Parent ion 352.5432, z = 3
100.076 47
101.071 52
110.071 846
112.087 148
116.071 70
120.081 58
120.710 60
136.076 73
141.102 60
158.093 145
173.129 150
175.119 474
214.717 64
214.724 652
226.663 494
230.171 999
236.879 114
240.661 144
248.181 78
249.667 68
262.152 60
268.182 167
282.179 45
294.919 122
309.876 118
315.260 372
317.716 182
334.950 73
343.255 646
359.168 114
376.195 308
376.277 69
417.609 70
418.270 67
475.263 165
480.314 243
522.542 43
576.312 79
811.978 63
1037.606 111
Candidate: [TMT6plex]-LHTVNSR (confidence 99%)
PTMs: a TMT 6/10/11-plex tag on the N-terminus | Formula: C42[13C]4H79N14[15N]O13 | Calculated monoisotopic mass: 1054.6086 Da | Share of listed intensity explained: 61% | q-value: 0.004 | Species: Homo sapiens | Order taken from the database: none
Peaks accounted for:
mz,ion
175.119,y1
262.152,y2
376.195,y3
475.263,y4
576.312,y5
343.255,b1
480.314,b2
240.661,b2^2
158.093,y1-NH3
359.168,y3-NH3
282.179,b3-H2O^2
315.260,a1
110.071,immonium H
112.087,immonium R-NH3
230.171,intact tag

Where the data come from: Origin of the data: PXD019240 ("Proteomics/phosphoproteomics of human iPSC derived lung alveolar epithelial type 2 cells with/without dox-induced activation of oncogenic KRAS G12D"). In terms of species, the sample is from Homo sapiens. Cleaved with trypsin. The data come from Q Exactive HF-X. Where isotope peaks gave a fragment's charge, it was converted to its singly charged m/z.